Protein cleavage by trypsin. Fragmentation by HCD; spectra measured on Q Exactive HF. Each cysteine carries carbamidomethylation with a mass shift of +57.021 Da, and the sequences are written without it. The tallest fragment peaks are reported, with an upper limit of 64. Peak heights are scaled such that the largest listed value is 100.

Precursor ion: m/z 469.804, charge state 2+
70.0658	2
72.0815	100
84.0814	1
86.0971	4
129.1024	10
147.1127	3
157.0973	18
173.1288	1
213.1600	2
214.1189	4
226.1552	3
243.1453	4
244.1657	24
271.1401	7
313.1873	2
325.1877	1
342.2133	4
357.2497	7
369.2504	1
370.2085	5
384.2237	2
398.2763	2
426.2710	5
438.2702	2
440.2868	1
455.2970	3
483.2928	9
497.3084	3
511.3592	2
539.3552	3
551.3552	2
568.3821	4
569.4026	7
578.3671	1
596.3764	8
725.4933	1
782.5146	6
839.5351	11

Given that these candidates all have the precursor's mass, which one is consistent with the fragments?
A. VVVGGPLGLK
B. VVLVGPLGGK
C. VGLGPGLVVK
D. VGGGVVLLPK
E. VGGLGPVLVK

D

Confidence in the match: 0.99
Explained peaks: 72.0815 immonium V, 244.1657 y2, 157.0973 b2, 839.5351 y9, 129.1024 a2, 569.4026 y5, 271.1401 b4, 357.2497 y3, 782.5146 y8, 370.2085 b5, 86.0971 immonium L/I, 243.1453 a4, 342.2133 a5, 214.1189 b3, 226.1552 y2-H2O, 147.1127 y1, 313.1873 GGVV internal, 70.0658 immonium P, 213.1600 VL internal, 725.4933 y7, 369.2504 GVVL internal, 84.0814 immonium K-NH3